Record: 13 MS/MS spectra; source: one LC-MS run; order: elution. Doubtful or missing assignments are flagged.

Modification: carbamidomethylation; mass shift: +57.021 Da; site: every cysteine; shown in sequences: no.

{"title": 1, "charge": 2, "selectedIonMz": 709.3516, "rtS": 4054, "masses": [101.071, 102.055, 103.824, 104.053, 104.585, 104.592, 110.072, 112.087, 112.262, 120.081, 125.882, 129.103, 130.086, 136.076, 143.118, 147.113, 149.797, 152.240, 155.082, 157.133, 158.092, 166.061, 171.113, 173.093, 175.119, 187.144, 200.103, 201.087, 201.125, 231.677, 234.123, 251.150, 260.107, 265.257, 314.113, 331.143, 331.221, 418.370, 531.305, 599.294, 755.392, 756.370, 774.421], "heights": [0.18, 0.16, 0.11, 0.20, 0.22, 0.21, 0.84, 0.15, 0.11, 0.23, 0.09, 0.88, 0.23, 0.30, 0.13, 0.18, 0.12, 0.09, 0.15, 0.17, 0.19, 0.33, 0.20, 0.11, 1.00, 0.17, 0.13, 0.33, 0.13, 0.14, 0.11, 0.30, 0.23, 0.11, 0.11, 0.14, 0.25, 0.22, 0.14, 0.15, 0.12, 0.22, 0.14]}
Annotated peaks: none
Match: no reliable match
Precursor neutral mass: 1416.689 Da

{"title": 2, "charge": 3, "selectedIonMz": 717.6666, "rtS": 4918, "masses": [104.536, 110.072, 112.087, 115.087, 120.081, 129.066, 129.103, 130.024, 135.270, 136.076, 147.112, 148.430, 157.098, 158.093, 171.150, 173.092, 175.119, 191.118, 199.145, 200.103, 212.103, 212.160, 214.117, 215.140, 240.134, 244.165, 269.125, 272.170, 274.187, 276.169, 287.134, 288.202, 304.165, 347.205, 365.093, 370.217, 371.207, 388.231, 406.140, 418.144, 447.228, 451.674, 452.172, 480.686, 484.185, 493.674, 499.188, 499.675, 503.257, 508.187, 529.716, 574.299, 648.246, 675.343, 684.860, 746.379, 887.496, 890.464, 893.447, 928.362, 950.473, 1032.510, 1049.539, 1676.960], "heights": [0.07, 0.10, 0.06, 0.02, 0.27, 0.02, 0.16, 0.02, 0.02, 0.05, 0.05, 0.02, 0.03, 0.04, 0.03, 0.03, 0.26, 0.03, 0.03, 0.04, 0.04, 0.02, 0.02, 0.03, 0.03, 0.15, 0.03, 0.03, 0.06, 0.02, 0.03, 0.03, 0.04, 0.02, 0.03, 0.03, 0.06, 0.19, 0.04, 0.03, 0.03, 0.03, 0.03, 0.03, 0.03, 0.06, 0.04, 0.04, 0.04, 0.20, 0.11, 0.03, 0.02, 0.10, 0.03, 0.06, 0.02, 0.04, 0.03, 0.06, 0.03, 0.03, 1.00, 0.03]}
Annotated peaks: none
Match: not identified
Precursor neutral mass: 2149.978 Da

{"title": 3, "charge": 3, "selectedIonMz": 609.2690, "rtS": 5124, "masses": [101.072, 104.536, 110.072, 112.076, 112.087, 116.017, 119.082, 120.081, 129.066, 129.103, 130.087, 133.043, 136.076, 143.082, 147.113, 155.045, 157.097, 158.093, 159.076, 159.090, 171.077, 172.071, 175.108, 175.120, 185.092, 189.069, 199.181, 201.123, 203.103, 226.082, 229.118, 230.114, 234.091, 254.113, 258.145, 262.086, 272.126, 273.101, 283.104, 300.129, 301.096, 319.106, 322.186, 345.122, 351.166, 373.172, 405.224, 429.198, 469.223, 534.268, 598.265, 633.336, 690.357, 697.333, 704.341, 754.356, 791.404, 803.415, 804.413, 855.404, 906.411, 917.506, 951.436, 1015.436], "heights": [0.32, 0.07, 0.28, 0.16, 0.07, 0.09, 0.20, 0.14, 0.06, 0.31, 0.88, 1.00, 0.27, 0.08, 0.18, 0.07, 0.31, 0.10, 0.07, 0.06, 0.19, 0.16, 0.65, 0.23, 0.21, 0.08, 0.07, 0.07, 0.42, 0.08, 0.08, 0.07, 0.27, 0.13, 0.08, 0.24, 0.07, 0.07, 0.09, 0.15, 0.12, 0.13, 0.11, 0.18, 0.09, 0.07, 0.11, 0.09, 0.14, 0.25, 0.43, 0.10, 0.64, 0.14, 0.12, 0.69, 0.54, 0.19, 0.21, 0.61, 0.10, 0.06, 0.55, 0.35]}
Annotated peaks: none
Match: unidentified
Precursor neutral mass: 1824.785 Da
Some peaks fit a peptide that may have been co-isolated: TTCTGVEM[+15.9949]FR, 2+, precursor 609.27. Ions: y1 175.120, b2 203.103, y2 322.186, y3 469.223, y4 598.265, y5 697.333, y6 754.356, y7 855.404, y8 1015.436

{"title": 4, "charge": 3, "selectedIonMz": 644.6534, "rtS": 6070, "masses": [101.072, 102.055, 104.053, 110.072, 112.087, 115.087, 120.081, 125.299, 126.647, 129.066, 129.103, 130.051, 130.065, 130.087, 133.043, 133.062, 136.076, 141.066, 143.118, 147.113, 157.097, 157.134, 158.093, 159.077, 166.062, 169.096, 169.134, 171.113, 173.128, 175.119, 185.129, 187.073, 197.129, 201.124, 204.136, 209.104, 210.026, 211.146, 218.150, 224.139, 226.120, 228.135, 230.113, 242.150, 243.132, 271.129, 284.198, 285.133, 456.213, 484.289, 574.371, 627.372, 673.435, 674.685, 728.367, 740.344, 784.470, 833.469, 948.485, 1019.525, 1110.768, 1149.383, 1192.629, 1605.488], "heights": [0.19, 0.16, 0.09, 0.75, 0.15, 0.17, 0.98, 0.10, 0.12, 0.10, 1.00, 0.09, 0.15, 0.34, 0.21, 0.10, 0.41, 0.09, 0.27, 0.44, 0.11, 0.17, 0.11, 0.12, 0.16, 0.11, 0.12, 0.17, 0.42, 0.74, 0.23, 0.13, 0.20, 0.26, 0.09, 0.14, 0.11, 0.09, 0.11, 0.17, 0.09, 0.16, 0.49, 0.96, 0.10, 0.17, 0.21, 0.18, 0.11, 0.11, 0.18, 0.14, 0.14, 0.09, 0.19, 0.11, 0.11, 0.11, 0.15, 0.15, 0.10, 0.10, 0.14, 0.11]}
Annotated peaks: none
Match: unassigned
Precursor neutral mass: 1930.938 Da

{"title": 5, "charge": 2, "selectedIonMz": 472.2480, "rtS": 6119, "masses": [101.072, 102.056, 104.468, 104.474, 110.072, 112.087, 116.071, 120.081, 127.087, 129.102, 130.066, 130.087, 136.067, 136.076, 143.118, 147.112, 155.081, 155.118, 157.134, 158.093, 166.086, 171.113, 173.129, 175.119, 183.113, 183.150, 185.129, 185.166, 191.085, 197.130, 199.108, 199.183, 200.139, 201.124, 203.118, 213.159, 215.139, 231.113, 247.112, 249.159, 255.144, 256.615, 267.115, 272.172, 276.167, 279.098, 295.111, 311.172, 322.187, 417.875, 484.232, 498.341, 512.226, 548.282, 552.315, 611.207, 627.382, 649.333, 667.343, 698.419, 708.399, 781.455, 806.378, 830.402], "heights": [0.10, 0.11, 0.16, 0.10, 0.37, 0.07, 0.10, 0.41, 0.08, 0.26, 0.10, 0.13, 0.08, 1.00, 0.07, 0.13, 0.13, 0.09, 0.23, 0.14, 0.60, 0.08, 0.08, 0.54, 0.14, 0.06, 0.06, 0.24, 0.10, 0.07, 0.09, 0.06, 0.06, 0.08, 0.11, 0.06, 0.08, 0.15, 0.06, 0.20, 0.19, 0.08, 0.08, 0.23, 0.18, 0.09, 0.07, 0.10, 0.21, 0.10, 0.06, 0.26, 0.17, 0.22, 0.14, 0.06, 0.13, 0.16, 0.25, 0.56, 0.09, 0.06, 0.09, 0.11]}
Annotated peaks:
175.119,y1
276.167,y2
552.315,y4
667.343,y5
830.402,y6
158.093,y1-NH3
649.333,y5-H2O
249.159,a2
112.087,immonium R-NH3
136.076,immonium Y
Match: LYDYITR (fairly confident)
Formula: C44H66N10O13
Explained intensity: 27%
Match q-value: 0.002
Precursor neutral mass: 942.481 Da

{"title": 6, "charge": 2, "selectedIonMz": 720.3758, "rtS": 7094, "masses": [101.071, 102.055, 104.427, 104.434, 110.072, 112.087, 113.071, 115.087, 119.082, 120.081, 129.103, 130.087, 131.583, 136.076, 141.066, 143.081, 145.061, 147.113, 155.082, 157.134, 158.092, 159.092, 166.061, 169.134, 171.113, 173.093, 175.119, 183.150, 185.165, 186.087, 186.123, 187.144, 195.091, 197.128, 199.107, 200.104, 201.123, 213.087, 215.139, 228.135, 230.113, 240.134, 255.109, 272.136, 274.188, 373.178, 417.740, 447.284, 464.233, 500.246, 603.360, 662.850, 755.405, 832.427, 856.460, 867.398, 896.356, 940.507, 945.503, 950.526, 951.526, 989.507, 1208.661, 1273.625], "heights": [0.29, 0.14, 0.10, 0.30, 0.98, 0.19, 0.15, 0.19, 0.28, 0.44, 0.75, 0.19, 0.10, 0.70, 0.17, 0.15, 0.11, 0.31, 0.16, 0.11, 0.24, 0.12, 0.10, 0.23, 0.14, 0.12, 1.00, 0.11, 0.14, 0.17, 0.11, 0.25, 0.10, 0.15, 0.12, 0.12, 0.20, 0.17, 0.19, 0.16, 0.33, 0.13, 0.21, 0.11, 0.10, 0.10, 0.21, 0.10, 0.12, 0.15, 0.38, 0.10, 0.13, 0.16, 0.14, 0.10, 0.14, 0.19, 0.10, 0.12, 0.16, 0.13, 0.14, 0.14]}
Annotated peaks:
175.119,y1
940.507,y8
662.850,y11++
272.136,b2
500.246,b4
755.405,b7
989.507,b9
158.092,y1-NH3
255.109,b2-NH3
102.055,immonium E
110.072,immonium H
112.087,immonium R-NH3
120.081,immonium F
Match: DRLDALAPHFER (leaning)
Precursor neutral mass: 1438.737 Da

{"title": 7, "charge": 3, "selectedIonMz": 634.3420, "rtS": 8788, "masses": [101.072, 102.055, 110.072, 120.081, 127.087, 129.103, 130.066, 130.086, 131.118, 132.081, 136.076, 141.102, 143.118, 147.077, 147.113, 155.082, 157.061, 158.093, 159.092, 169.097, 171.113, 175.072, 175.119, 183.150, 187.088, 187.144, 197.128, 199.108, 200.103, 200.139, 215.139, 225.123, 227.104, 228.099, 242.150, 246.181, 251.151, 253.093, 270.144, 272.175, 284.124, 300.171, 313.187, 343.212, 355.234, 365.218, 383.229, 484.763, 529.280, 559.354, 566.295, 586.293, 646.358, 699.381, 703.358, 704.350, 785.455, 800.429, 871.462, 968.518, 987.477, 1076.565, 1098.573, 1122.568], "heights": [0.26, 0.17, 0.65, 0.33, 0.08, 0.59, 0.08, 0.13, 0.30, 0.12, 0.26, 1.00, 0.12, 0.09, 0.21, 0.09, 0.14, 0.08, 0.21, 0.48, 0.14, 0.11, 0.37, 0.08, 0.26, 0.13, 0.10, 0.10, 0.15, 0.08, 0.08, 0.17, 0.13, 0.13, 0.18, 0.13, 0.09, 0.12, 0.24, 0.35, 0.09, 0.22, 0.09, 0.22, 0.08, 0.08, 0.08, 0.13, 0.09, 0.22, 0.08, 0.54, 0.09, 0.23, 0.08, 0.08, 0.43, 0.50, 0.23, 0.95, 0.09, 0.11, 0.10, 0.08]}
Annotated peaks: none
Match: unknown
Precursor neutral mass: 1900.004 Da
Some peaks fit a peptide that may have been co-isolated: LWPATLGGEPAR, 2+, precursor 634.34. Ions: y1 175.119, b2 300.171, y6 586.293, y7 699.381, y8 800.429, y9 871.462, y10 968.518

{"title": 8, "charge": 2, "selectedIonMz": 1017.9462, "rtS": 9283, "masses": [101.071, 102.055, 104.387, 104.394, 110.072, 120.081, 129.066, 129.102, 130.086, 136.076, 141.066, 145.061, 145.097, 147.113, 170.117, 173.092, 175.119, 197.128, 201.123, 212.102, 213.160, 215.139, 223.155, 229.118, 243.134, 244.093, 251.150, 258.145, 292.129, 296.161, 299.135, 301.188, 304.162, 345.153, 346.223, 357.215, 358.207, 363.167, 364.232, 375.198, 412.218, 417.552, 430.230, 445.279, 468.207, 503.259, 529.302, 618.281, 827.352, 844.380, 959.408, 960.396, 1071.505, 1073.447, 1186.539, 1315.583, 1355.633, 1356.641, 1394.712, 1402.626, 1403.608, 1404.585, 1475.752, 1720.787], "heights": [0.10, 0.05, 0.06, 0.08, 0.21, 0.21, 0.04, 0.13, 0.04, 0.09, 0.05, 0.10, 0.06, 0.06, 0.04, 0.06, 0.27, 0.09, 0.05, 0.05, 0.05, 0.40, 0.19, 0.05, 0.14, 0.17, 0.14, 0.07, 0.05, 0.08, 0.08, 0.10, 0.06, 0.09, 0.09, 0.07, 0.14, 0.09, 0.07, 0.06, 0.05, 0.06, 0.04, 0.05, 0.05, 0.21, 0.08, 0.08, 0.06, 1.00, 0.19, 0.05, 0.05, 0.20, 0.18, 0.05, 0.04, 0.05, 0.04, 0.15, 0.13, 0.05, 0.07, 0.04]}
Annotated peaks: none
Match: unassigned
Precursor neutral mass: 2033.878 Da

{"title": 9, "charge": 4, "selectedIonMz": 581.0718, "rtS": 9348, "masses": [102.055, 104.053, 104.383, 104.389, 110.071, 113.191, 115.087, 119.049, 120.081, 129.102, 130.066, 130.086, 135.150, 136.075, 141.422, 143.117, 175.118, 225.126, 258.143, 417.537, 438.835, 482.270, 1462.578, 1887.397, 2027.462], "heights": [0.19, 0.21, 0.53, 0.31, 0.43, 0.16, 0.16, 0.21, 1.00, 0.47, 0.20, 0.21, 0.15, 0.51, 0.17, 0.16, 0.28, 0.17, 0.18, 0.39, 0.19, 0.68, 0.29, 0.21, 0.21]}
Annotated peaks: none
Match: unidentified
Precursor neutral mass: 2320.258 Da

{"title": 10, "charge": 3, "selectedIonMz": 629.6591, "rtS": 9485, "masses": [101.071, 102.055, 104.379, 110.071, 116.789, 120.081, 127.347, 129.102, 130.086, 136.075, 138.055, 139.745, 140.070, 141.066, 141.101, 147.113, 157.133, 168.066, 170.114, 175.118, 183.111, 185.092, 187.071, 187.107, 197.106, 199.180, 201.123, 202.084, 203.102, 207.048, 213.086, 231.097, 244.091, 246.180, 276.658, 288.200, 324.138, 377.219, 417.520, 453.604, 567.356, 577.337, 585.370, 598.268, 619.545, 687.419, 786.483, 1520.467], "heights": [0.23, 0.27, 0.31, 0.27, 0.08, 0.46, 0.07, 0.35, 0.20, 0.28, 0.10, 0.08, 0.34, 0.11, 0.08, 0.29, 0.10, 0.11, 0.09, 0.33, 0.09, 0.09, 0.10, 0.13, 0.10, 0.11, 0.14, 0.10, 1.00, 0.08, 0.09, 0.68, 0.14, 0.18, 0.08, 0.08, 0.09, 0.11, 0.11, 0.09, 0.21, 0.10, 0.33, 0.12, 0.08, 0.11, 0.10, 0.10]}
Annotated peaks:
147.113,y1
246.180,y2
377.219,y3
577.337,y5
231.097,b2
129.102,y1-H2O
130.086,y1-NH3
786.483,y7-NH3
213.086,b2-H2O
203.102,a2
101.071,immonium Q
102.055,immonium E
110.071,immonium H
Match: TEASSGSHAAGQLLSIMVK (fairly confident)
Formula: C79H135N23O28S
Explained intensity: 43%
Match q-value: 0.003
Precursor neutral mass: 1885.955 Da

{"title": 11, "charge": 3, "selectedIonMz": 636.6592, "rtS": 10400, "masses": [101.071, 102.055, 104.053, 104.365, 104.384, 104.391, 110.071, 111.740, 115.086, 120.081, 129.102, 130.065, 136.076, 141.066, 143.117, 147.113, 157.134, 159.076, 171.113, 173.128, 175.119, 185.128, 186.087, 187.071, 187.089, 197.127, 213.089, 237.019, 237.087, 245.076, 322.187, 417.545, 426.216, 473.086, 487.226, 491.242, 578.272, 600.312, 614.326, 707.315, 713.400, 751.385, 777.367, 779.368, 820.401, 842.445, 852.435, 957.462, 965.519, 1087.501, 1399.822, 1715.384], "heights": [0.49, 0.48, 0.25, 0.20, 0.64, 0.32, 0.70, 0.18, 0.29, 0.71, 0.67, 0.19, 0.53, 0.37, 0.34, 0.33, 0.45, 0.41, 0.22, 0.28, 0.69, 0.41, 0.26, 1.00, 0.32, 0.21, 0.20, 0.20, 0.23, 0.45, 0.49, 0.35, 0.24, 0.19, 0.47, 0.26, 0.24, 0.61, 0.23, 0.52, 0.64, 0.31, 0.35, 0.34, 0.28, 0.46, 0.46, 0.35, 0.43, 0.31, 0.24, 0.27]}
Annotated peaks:
175.119,y1
614.326,y5
751.385,y6
852.435,y7
965.519,y8
171.113,b2
143.117,a2
101.071,immonium Q
102.055,immonium E
104.053,immonium M
110.071,immonium H
Match: IGEQMAEAILTHENVPR (fairly confident)
Formula: C81H134N24O27S
Explained intensity: 23%
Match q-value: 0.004
Precursor neutral mass: 1906.956 Da
Probably mixed in: GNPTVECDVLLESGAMGR, 3+, precursor 635.63. Ions: y5 491.242, y6 578.272, y7 707.315, y8 820.401

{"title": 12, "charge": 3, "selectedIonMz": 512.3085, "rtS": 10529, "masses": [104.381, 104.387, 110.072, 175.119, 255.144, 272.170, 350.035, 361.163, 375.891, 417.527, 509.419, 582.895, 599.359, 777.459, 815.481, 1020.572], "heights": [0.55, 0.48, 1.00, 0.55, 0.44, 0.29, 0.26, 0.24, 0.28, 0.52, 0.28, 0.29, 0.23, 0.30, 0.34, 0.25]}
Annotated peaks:
175.119,y1
272.170,y2
815.481,y7
777.459,b8
255.144,y2-NH3
110.072,immonium H
Match: VGVIHTIGPYLLPR (fairly confident)
Formula: C73H119N19O17
Explained intensity: 46%
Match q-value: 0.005
Precursor neutral mass: 1533.904 Da

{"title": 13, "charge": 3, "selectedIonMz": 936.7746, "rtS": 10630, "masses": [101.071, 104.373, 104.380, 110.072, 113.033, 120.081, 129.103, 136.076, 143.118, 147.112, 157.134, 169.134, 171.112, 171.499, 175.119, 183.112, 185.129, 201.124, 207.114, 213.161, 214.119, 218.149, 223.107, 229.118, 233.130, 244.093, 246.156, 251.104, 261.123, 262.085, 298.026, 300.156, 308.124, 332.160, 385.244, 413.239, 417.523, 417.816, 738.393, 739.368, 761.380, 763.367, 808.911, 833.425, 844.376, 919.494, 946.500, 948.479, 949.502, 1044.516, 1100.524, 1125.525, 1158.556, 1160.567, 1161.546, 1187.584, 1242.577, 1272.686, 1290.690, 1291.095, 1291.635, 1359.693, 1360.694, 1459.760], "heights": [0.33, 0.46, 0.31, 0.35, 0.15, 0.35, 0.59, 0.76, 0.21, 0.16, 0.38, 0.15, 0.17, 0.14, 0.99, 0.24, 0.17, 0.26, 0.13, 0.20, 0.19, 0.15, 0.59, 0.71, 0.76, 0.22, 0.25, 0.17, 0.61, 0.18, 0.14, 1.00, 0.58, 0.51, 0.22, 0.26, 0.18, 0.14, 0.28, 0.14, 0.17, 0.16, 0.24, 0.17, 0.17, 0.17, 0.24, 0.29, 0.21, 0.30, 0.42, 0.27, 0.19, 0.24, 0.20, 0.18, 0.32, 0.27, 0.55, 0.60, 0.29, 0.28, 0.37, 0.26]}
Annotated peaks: none
Match: unknown
Precursor neutral mass: 2807.302 Da

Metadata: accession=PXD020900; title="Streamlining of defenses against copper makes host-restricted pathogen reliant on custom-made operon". Origin (species): Bordetella bronchiseptica. The sample: material: cells; medium: Stainer-Scholte medium. For digestion, trypsin was used. These spectra were measured on Q Exactive.